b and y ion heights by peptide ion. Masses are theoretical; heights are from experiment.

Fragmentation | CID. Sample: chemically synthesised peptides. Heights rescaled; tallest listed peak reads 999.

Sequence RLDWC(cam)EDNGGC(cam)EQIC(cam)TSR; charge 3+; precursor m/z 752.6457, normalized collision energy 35
* 867.354 [999] "b14^2"
* 523.229 [939] "y4"
* 810.812 [579] "b13^2"
* 636.313 [490] "y5"
* 947.369 [350] "b15^2"
* 731.329 [290] "b5"
* 764.372 [290] "y6"
* 893.415 [290] "y7"
* 682.261 [220] "b11^2"
* 997.893 [200] "b16^2"
* 363.199 [190] "y3"
* 698.783 [150] "y12^2"
* 1089.442 [150] "b8"
* 571.299 [130] "b4"
* 584.248 [130] "y10^2"
* 860.372 [130] "b6"
* 573.735 [110] "b9^2"
* 602.246 [110] "b10^2"
* 527.226 [100] "y8^2"
* 975.399 [100] "b7"
* 1053.445 [100] "y8"
* 641.269 [90] "y11^2"
* 936.359 [90] "y15^2"
* 1041.409 [80] "b17^2"
* 262.151 [70] "y2"
* 843.319 [70] "y14^2"
* 1146.463 [70] "b9"
* 1203.485 [70] "b10"
* 555.737 [60] "y9^2"
* 1110.467 [60] "y9"
* 385.219 [50] "b3"
* 763.304 [50] "y13^2"
* 1167.488 [50] "y10"
* 1363.515 [50] "b11"
* 545.225 [40] "b8^2"
* 993.872 [40] "y16^2"
* 430.690 [30] "b6^2"
* 447.211 [30] "y7^2"
* 1492.558 [30] "b12"
* 270.192 [20] "b2"
* 286.153 [20] "b4^2"
* 366.168 [20] "b5^2"
* 488.203 [20] "b7^2"
* 1050.414 [20] "y17^2"
* 1620.617 [20] "b13"
* 382.690 [10] "y6^2"
* 1281.531 [10] "y11"

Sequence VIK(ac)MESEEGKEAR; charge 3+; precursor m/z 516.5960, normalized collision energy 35
* 583.261 [999] "y10^2"
* 689.358 [500] "y6"
* 453.220 [350] "y8^2"
* 383.265 [260] "b3"
* 246.156 [230] "y2"
* 651.816 [180] "b11^2"
* 560.315 [130] "y5"
* 375.199 [90] "y3"
* 1034.475 [90] "y9"
* 494.736 [80] "b8^2"
* 643.348 [80] "b5"
* 905.432 [70] "y8"
* 280.661 [60] "y5^2"
* 345.182 [60] "y6^2"
* 409.704 [30] "y7^2"
* 503.294 [30] "y4"
* 668.314 [30] "y11^2"
* 818.400 [30] "y7"
* 175.119 [20] "y1"
* 365.694 [20] "b6^2"
* 430.215 [20] "b7^2"
* 587.295 [20] "b10^2"
* 687.334 [20] "b12^2"
* 730.380 [20] "b6"
* 859.423 [20] "b7"
* 988.466 [20] "b8"
* 1045.487 [10] "b9"

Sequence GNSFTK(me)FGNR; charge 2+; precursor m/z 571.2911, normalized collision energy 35
* 485.759 [999] "y8^2"
* 493.252 [969] "y4"
* 736.410 [849] "y6"
* 442.243 [410] "y7^2"
* 635.362 [410] "y5"
* 542.780 [310] "y9^2"
* 346.183 [290] "y3"
* 967.463 [280] "b9"
* 796.399 [250] "b7"
* 883.478 [200] "y7"
* 368.709 [180] "y6^2"
* 398.703 [150] "b7^2"
* 970.510 [140] "y8"
* 175.119 [120] "y1"
* 259.104 [120] "b3"
* 507.220 [120] "b5"
* 172.072 [110] "b2"
* 318.185 [80] "y5^2"
* 427.214 [80] "b8^2"
* 853.420 [60] "b8"
* 484.235 [50] "b9^2"
* 406.172 [40] "b4"
* 649.330 [40] "b6"
* 289.162 [30] "y2"
* 325.169 [30] "b6^2"

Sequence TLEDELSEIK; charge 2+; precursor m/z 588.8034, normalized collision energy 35
* 962.468 [999] "y8"
* 476.271 [260] "y4"
* 833.425 [240] "y7"
* 215.139 [190] "b2"
* 1030.494 [80] "b9"
* 701.335 [70] "b6"
* 260.197 [60] "y2"
* 344.182 [60] "b3"
* 718.398 [60] "y6"
* 389.239 [50] "y3"
* 459.209 [50] "b4"
* 538.280 [50] "y9^2"
* 917.410 [50] "b8"
* 788.367 [40] "b7"
* 481.737 [30] "y8^2"
* 1075.552 [10] "y9"

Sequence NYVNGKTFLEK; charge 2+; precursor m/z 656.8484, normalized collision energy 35
* 936.515 [999] "y8"
* 1035.583 [619] "y9"
* 599.827 [509] "y10^2"
* 377.182 [390] "b3"
* 518.295 [320] "y9^2"
* 278.114 [270] "b2"
* 637.356 [250] "y5"
* 536.308 [190] "y4"
* 1166.584 [150] "b10"
* 519.274 [110] "b9^2"
* 676.341 [100] "b6"
* 1037.542 [80] "b9"
* 777.389 [70] "b7"
* 924.457 [70] "b8"
* 276.155 [60] "y2"
* 389.239 [60] "y3"
* 548.246 [60] "b5"
* 491.225 [40] "b4"
* 338.674 [30] "b6^2"
* 822.472 [30] "y7"
* 411.740 [20] "y7^2"
* 462.732 [20] "b8^2"
* 468.761 [20] "y8^2"
* 383.229 [10] "y6^2"

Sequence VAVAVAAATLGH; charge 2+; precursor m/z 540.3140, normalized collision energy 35
* 511.324 [999] "b6"
* 640.341 [310] "y7"
* 427.230 [270] "y4"
* 498.267 [240] "y5"
* 440.287 [220] "b5"
* 569.304 [190] "y6"
* 653.398 [170] "b8"
* 582.361 [140] "b7"
* 739.410 [140] "y8"
* 455.261 [130] "y10^2"
* 341.218 [110] "b4"
* 326.182 [100] "y3"
* 490.780 [100] "y11^2"
* 810.447 [100] "y9"
* 909.515 [70] "y10"
* 754.446 [60] "b9"
* 213.098 [40] "y2"
* 270.181 [40] "b3"
* 867.530 [40] "b10"
* 924.551 [40] "b11"
* 171.113 [30] "b2"
* 370.208 [30] "y8^2"
* 405.727 [30] "y9^2"
* 320.674 [10] "y7^2"

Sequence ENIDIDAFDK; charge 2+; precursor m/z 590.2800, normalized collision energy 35
* 823.383 [999] "y7"
* 595.272 [539] "y5"
* 708.356 [480] "y6"
* 480.245 [380] "y4"
* 409.208 [250] "y3"
* 936.467 [240] "y8"
* 262.140 [180] "y2"
* 468.737 [180] "y8^2"
* 244.093 [110] "b2"
* 357.177 [60] "b3"
* 472.204 [30] "b4"
* 700.315 [20] "b6"
* 771.352 [20] "b7"
* 918.420 [20] "b8"
* 525.759 [10] "y9^2"
* 1033.447 [10] "b9"

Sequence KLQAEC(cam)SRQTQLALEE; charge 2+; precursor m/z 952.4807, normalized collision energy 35
* 878.954 [999] "b15^2"
* 814.433 [919] "b14^2"
* 757.891 [799] "b13^2"
* 722.372 [340] "b12^2"
* 888.433 [190] "y15^2"
* 1330.653 [140] "b11"
* 1202.595 [120] "b10"
* 1334.637 [90] "y11"
* 1443.737 [80] "b12"
* 665.830 [70] "b11^2"
* 1101.547 [70] "b9"
* 1174.606 [70] "y10"
* 817.387 [60] "b7"
* 1534.717 [60] "y13"
* 570.325 [50] "b5"
* 601.801 [50] "b10^2"
* 973.488 [50] "b8"
* 1463.679 [50] "y12"
* 574.308 [40] "y5"
* 730.355 [40] "b6"
* 1514.774 [40] "b13"
* 702.367 [30] "y6"
* 732.343 [30] "y12^2"
* 803.415 [30] "y7"
* 831.891 [30] "y14^2"
* 931.473 [30] "y8"
* 1087.574 [30] "y9"
* 370.245 [20] "b3"
* 390.187 [20] "y3"
* 667.822 [20] "y11^2"
* 1627.858 [20] "b14"
* 1775.859 [20] "y15"
* 441.282 [10] "b4"
* 487.248 [10] "b8^2"
* 544.291 [10] "y9^2"
* 1662.775 [10] "y14"